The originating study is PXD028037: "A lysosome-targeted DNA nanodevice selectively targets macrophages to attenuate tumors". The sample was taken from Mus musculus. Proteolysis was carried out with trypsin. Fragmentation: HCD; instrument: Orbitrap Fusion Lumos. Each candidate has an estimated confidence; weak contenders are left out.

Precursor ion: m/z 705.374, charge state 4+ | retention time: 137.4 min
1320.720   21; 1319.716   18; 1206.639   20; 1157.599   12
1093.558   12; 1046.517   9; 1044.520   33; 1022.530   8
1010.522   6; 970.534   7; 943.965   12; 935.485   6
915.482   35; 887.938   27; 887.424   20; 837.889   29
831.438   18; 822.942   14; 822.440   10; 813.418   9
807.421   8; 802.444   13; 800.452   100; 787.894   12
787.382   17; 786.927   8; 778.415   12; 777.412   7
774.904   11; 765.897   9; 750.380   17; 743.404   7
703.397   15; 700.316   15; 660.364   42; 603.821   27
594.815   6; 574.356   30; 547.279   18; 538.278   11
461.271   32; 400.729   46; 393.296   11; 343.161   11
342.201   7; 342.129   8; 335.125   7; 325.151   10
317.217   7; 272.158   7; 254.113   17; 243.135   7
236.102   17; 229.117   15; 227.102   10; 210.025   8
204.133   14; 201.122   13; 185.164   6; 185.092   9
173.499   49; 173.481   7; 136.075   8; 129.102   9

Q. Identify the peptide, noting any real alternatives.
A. KKYDLESASAILPSSALEDPELGSLGK (99%)

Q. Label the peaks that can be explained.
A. b_2++ at 129.10, imm Y at 136.08, int. PS at 185.09, int. SL at 201.12, y_2 at 204.13, int. PE at 227.10, int. DL at 229.12, int. LE at 243.14, int. SAI at 272.16, y_3 at 317.22, int. EDP at 342.13, int. PSSA at 343.16, y_8++ at 400.73, y_5 at 461.27, b_10-H2O++ at 538.28, b_10++ at 547.28, y_6 at 574.36, b_11-H2O++ at 594.82, b_11++ at 603.82, b_12++ at 660.36, y_7 at 703.40, b_14-H2O++ at 743.40, y_15++ at 750.38, b_6 at 777.41, b_15-H2O++ at 786.93, y_8 at 800.45, b_16-H2O++ at 822.44, b_16-H2O++ isotope at 822.94, b_16++ at 831.44, y_9 at 915.48, b_8 at 935.49, b_9 at 1022.53, y_10 at 1044.52, b_10 at 1093.56, y_11 at 1157.60, b_11 at 1206.64, b_12 at 1319.72, b_12 isotope at 1320.72

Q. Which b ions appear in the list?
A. b2, b6, b8, b9, b10, b11, b12 and b16.